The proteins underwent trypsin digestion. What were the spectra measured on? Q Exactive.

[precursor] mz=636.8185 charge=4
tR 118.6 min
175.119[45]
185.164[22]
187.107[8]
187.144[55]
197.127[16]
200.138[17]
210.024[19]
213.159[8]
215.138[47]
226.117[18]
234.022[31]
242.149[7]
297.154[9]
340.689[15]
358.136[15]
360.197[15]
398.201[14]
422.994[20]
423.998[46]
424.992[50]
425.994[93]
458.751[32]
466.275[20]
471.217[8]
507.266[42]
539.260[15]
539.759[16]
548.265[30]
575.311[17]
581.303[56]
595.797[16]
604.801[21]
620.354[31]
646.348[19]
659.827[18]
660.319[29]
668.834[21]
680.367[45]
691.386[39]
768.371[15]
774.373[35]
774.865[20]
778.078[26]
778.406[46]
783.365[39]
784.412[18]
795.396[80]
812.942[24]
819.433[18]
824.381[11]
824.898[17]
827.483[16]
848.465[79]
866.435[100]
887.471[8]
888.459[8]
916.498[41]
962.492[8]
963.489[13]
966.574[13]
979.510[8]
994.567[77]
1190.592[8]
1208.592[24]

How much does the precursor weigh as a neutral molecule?
Subtract 1.00728 from the m/z and multiply the result by 4: 2543.245 Da.

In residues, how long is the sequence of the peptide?
A total of 21 residues.

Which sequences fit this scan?
1. ELMKEHQAQIQNDLADVDYKR [99%]

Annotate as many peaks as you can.
175.119 (y1 +R) | 466.275 (y3 +YK) | 581.303 (y4 +D) | 680.367 (y5 +V) | 340.689 (y5(2+)) | 795.396 (y6 +D) | 398.201 (y6(2+)) | 866.435 (y7 +A) | 979.510 (y8 +L) | 768.371 (b6) | 548.265 (b9(2+) +QAQ) | 1208.592 (b10 +I) | 604.801 (b10(2+)) | 668.834 (b11(2+) +Q) | 783.365 (b13(2+) +ND) | 962.492 (y8-NH3) | 539.260 (b9-H2O(2+)) | 539.759 (b9-NH3(2+)) | 1190.592 (b10-H2O) | 595.797 (b10-H2O(2+)) | 659.827 (b11-H2O(2+)) | 660.319 (b11-NH3(2+)) | 774.373 (b13-H2O(2+)) | 774.865 (b13-NH3(2+)) | 215.138 (a2) | 242.149 (int. QI) | 358.136 (int. QND) | 471.217 (int. IQND)

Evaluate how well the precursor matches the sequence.
A theoretical m/z of 636.8182 puts the error at +0.4 ppm.

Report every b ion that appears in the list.
b6, b9, b10, b11 and b13.

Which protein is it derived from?
Transcriptional regulator (DY940_02705, A0ABD7K9T0), residues 31 to 51; the same sequence is also encoded elsewhere (other genes: 2).